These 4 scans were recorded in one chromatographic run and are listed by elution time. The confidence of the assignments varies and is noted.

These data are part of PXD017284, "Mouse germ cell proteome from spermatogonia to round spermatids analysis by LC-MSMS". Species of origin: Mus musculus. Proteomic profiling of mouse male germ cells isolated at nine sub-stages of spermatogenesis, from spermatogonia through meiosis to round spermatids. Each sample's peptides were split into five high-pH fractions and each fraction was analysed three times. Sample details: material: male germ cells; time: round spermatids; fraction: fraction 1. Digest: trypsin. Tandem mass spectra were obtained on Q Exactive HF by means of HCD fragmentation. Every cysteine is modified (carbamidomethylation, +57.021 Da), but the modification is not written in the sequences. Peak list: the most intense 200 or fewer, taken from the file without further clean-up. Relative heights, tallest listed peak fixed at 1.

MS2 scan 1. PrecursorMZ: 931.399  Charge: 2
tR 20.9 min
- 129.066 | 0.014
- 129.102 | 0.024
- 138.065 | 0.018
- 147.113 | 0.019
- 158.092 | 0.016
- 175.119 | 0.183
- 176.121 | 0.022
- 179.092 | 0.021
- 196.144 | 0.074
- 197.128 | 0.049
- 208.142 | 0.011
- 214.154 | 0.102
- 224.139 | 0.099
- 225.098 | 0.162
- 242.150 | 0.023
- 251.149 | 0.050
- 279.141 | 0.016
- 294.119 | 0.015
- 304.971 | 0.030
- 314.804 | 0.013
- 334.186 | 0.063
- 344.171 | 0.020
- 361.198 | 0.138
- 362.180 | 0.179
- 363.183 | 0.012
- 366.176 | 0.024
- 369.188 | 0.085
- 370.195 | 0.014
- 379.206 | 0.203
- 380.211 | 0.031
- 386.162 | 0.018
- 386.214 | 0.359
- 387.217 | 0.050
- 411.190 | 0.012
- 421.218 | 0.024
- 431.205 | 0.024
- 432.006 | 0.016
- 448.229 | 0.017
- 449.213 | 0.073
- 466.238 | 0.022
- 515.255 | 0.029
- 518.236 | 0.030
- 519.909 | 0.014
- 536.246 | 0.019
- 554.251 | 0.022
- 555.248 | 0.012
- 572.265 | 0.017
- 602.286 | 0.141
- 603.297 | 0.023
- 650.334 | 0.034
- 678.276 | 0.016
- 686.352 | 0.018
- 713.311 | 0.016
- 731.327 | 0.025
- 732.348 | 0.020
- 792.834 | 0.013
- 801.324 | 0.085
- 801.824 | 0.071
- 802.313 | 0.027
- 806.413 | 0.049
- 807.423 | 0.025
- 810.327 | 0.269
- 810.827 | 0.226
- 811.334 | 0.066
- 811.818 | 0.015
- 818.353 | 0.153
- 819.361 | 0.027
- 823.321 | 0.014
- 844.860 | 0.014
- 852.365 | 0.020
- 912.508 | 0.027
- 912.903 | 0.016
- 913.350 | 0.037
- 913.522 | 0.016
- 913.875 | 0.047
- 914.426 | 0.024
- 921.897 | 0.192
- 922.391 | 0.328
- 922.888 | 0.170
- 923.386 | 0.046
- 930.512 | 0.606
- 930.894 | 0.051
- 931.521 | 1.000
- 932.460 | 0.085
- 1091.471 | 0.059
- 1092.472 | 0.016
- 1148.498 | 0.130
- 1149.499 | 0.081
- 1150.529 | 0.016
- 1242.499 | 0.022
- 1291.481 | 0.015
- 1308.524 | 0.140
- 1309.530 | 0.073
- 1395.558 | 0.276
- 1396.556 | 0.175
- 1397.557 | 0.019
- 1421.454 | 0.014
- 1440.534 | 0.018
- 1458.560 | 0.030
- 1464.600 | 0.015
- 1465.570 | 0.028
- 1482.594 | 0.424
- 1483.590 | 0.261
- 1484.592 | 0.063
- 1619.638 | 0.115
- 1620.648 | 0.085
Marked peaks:
- 175.119: y(1) +R
- 386.214: y(3) +PN
- 515.255: y(4) +E
- 602.286: y(5) +S
- 731.327: y(6) +E
- 818.353: y(7) +S
- 1091.471: y(9) +CL
- 1148.498: y(10) +G
- 1308.524: y(11) +C
- 1395.558: y(12) +S
- 1482.594: y(13) +S
- 1619.638: y(14) +H
- 810.327: y(14)++
- 242.150: b(2) +QL
- 379.206: b(3) +H
- 466.238: b(4) +S
- 158.092: y(1)-NH3
- 369.188: y(3)-NH3
- 801.324: y(7)-NH3
- 914.426: y(8)-NH3
- 1291.481: y(11)-NH3
- 1465.570: y(13)-NH3
- 224.139: b(2)-H2O
- 361.198: b(3)-H2O
- 362.180: b(3)-NH3
- 448.229: b(4)-H2O
- 449.213: b(4)-NH3
- 536.246: b(5)-NH3
- 1458.560: b(13)-NH3
- 214.154: a(2)
- 921.897: precursor-H2O++
- 922.391: precursor-NH3++
- 930.894: precursor++
- 225.098: int. HS
- 251.149: int. LH
- 176.121: y(1) isotope
- 363.183: b(3)-NH3 isotope
- 380.211: b(3) isotope
- 387.217: y(3) isotope
- 810.827: y(14)++ isotope
- 811.334: y(14)++ 2nd isotope
- 819.361: y(7) isotope
- 922.888: precursor-NH3++ isotope
- 923.386: precursor-NH3++ 2nd isotope
- 1092.472: y(9) isotope
- 1149.499: y(10) isotope
- 1309.530: y(11) isotope
- 1396.556: y(12) isotope
- 1397.557: y(12) 2nd isotope
- 1483.590: y(13) isotope
- 1484.592: y(13) 2nd isotope
- 1620.648: y(14) isotope
Likeliest peptide: QLHSSCGCLSESEPNR picked at isotope +1
Conf.: 0.99
Molecular formula: C72H117N25O29S2
Monoisotopic mass: 1859.7890 Da
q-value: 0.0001
Protein's organism: Mus musculus
Precursor neutral mass: 1860.783 Da (M+1 peak)

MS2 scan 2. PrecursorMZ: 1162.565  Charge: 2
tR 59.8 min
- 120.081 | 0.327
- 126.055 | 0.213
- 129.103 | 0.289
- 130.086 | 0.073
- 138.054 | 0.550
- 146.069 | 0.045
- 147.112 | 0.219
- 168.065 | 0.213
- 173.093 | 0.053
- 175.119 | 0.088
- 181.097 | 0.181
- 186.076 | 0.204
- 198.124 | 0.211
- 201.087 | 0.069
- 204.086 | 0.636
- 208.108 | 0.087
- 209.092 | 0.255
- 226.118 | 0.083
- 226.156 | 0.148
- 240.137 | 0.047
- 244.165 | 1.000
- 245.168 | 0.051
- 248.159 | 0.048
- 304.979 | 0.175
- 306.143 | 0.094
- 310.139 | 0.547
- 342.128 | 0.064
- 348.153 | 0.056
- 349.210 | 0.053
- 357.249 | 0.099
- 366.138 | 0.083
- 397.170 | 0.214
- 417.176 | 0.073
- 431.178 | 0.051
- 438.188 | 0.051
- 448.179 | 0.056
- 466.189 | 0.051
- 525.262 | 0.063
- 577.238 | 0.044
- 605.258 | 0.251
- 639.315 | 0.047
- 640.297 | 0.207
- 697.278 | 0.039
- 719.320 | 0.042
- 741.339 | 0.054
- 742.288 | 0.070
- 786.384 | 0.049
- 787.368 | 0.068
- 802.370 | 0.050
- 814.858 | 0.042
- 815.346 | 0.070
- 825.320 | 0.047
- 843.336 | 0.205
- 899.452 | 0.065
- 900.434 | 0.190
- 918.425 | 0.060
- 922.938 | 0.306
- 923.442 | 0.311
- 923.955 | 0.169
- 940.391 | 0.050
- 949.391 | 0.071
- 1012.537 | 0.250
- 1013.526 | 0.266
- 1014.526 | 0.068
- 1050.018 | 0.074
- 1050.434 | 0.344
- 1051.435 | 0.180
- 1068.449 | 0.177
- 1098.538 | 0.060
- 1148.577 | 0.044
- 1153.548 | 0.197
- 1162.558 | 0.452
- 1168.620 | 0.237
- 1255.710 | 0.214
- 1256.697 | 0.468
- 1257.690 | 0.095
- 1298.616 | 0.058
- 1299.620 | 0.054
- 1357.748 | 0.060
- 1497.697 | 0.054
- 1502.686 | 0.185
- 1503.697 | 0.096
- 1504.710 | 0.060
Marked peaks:
- 147.112: y(1) +K
- 244.165: y(2) +P
- 357.249: y(3) +I
- 1256.697: y(11)
- 1357.748: y(12) +T
- 1050.018: y(19)++
- 1098.538: y(20)++ +P
- 226.118: b(2) +QP
- 1068.449: b(10)
- 129.103: y(1)-H2O
- 130.086: y(1)-NH3
- 226.156: y(2)-H2O
- 208.108: b(2)-H2O
- 209.092: b(2)-NH3
- 306.143: b(3)-NH3
- 605.258: b(6)-NH3
- 949.391: b(9)-H2O
- 1050.434: b(10)-H2O
- 198.124: a(2)
- 310.139: int. PPD
- 397.170: int. PPDS
- 640.297: int. PPTTQN(+0.98)
- 120.081: imm. F
- 245.168: y(2) isotope
- 1051.435: b(10)-H2O isotope
- 1257.690: y(11) isotope
Likeliest peptide: QPPPDSSEETPPTTQN(+0.98)FIIPK
Conf.: 0.85
Competing matches: something else, 0.15
Molecular formula: C103H158N24O37
Monoisotopic mass: 2323.1220 Da
Protein's organism: Mus musculus
Precursor neutral mass: 2323.115 Da

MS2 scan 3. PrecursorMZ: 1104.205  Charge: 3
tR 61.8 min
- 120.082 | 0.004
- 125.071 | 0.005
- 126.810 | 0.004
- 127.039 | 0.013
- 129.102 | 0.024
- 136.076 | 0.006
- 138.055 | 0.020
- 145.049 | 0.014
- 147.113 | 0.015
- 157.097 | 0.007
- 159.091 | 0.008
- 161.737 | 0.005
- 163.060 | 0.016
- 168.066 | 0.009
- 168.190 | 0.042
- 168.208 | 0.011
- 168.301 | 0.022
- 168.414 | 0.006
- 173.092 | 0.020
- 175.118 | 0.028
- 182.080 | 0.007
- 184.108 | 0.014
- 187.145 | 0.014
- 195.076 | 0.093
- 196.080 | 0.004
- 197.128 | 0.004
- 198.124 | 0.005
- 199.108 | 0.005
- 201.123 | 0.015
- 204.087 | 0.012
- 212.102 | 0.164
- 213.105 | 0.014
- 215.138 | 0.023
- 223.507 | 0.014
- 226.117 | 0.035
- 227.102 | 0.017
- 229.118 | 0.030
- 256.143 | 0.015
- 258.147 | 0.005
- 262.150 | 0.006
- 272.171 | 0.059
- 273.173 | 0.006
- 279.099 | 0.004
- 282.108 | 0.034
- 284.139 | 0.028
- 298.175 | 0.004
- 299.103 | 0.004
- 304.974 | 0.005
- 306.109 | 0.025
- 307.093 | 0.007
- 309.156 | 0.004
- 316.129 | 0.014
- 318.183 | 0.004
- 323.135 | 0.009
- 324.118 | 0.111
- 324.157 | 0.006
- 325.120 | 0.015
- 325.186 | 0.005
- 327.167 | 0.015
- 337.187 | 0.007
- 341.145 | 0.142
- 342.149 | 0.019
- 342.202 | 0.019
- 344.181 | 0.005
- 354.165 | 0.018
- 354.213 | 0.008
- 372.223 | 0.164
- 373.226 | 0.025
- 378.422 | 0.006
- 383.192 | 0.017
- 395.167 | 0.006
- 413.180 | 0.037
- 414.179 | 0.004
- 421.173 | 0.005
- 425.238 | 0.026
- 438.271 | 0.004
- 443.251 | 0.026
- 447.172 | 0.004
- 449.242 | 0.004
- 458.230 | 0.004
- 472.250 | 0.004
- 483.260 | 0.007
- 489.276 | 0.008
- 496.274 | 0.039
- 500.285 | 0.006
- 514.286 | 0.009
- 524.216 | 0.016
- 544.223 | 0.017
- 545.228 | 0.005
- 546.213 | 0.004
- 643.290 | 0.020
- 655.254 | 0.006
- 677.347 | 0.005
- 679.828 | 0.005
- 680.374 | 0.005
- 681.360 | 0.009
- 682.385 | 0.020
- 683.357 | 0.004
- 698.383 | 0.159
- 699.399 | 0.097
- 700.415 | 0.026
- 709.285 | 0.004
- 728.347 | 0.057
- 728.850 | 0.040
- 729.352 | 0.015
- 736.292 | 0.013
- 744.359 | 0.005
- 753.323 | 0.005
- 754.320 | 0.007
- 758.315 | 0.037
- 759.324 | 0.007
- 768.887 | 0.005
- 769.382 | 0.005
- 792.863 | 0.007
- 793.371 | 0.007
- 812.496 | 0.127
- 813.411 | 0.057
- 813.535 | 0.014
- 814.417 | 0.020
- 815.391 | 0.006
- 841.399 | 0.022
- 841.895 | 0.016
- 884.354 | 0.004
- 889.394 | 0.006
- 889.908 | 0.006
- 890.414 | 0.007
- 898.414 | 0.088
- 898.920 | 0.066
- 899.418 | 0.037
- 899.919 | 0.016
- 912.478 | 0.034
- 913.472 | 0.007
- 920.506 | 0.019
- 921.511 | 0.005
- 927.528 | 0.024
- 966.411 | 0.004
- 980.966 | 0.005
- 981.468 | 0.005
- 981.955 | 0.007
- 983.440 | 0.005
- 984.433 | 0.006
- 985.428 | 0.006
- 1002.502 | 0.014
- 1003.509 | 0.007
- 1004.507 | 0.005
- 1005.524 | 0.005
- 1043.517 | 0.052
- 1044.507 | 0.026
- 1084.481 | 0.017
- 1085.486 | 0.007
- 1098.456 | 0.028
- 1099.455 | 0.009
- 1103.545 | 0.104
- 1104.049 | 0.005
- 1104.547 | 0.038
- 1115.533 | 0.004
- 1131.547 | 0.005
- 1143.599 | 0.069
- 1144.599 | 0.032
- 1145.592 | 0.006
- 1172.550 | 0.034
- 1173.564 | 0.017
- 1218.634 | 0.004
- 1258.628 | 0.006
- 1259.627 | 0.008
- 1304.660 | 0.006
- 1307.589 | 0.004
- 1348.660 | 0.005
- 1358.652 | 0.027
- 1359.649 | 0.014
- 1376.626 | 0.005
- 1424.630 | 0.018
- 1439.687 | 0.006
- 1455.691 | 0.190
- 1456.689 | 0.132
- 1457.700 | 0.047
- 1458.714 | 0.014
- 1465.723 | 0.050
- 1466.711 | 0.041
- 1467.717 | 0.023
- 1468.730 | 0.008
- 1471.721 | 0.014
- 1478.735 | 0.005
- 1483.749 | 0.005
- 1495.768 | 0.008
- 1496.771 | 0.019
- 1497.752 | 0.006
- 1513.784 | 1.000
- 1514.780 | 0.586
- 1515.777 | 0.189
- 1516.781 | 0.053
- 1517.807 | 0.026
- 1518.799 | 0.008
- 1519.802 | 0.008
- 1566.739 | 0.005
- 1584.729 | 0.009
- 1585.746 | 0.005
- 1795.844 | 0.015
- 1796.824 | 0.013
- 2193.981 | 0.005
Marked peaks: none made
Likeliest peptide: unidentified
Precursor neutral mass: 3309.593 Da

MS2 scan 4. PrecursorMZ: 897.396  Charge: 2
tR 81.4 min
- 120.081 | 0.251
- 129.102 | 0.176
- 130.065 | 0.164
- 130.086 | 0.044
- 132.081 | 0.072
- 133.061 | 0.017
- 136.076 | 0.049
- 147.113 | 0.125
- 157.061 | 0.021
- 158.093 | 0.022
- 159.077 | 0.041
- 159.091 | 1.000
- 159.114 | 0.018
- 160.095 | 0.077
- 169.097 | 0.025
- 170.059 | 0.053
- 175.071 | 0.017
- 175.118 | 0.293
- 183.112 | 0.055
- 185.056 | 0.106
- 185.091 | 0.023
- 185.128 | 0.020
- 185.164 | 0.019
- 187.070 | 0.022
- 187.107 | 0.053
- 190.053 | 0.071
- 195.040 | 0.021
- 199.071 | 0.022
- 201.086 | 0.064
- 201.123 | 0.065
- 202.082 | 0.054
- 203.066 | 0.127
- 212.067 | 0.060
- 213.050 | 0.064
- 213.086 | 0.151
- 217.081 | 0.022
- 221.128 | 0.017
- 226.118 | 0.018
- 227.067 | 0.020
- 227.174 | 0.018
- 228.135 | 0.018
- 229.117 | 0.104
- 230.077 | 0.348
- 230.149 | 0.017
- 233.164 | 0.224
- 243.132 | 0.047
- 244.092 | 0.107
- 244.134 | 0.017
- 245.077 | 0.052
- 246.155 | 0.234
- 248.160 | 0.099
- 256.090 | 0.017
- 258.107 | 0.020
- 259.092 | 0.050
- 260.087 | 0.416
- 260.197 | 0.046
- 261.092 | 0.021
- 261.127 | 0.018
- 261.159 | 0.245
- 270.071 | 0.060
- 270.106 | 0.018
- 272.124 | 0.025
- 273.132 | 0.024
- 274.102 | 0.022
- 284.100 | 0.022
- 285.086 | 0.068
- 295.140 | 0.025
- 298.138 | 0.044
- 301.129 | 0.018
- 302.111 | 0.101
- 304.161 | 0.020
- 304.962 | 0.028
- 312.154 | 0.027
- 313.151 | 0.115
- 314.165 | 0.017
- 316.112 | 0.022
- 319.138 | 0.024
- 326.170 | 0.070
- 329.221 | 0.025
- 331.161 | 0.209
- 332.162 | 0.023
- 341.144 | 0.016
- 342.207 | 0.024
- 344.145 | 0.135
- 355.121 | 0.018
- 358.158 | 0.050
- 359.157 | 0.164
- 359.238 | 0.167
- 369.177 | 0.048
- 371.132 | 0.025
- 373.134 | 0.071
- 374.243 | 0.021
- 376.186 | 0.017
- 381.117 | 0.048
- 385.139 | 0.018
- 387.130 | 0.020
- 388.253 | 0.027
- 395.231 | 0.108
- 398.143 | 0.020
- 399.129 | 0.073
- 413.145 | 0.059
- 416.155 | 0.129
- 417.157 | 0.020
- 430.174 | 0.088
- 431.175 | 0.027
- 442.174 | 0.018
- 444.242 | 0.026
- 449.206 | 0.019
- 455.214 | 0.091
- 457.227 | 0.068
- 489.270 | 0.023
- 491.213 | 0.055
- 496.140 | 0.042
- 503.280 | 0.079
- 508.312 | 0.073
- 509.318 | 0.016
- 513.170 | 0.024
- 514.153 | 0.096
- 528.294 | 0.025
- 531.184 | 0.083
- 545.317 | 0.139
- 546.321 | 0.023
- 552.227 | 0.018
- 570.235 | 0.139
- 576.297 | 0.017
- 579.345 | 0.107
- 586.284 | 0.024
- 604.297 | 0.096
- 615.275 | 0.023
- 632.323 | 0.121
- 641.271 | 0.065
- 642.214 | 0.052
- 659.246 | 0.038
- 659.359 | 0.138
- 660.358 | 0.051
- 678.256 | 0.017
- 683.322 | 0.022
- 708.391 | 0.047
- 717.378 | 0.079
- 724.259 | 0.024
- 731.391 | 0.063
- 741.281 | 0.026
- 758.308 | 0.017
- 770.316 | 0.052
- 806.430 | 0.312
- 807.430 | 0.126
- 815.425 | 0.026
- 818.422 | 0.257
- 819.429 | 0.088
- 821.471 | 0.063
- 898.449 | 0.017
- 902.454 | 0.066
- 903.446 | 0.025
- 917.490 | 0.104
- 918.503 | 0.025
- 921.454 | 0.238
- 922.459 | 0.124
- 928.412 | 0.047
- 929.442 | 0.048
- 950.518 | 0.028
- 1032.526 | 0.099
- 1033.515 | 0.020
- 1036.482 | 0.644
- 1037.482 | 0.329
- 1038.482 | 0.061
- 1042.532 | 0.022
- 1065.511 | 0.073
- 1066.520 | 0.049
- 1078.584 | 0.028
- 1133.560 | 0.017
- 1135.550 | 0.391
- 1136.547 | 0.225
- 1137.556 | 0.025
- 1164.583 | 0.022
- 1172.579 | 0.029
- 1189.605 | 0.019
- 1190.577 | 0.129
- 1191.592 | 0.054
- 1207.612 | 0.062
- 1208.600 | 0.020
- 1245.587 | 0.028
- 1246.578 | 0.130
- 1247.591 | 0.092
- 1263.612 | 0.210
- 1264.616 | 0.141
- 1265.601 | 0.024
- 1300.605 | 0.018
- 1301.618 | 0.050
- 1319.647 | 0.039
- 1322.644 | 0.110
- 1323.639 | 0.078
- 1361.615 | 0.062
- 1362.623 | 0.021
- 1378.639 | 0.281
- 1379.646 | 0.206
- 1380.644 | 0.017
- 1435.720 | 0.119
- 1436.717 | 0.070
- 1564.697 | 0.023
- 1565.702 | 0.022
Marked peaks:
- 175.118: y(1) +R
- 246.155: y(2) +A
- 359.238: y(3) +L
- 545.317: y(4) +W
- 659.359: y(5) +N
- 806.430: y(6) +F
- 921.454: y(7) +D
- 1036.482: y(8) +D
- 1135.550: y(9) +V
- 1263.612: y(10) +Q
- 1378.639: y(11) +D
- 1564.697: y(12) +W
- 230.077: b(2) +NN(+0.98)
- 416.155: b(3) +W
- 531.184: b(4) +D
- 659.246: b(5) +Q
- 758.308: b(6) +V
- 158.093: y(1)-NH3
- 528.294: y(4)-NH3
- 903.446: y(7)-H2O
- 1245.587: y(10)-H2O
- 1246.578: y(10)-NH3
- 1361.615: y(11)-NH3
- 212.067: b(2)-H2O
- 213.050: b(2)-NH3
- 398.143: b(3)-H2O
- 399.129: b(3)-NH3
- 513.170: b(4)-H2O
- 514.153: b(4)-NH3
- 642.214: b(5)-NH3
- 741.281: b(6)-NH3
- 202.082: a(2)
- 185.128: int. LA
- 228.135: int. QV
- 244.092: int. DQ
- 273.132: int. NW-CO
- 301.129: int. NW
- 302.111: int. N(+0.98)W
- 430.174: int. WDQ
- 120.081: imm. F
- 159.091: imm. W
- 160.095: imm. W isotope
- 417.157: b(3) isotope
- 431.175: int. WDQ isotope
- 546.321: y(4) isotope
- 660.358: y(5) isotope
- 807.430: y(6) isotope
- 922.459: y(7) isotope
- 1037.482: y(8) isotope
- 1038.482: y(8) 2nd isotope
- 1136.547: y(9) isotope
- 1137.556: y(9) 2nd isotope
- 1247.591: y(10)-NH3 isotope
- 1264.616: y(10) isotope
- 1362.623: y(11)-NH3 isotope
- 1379.646: y(11) isotope
- 1380.644: y(11) 2nd isotope
- 1565.702: y(12) isotope
Likeliest peptide: NN(+0.98)WDQVDDFNWLAR
Conf.: 0.75
Competing matches: N(+0.98)NWDQVDDFNWLAR, 0.25
The doubt is over which residue is modified.
Protein's organism: Mus musculus
Precursor neutral mass: 1792.777 Da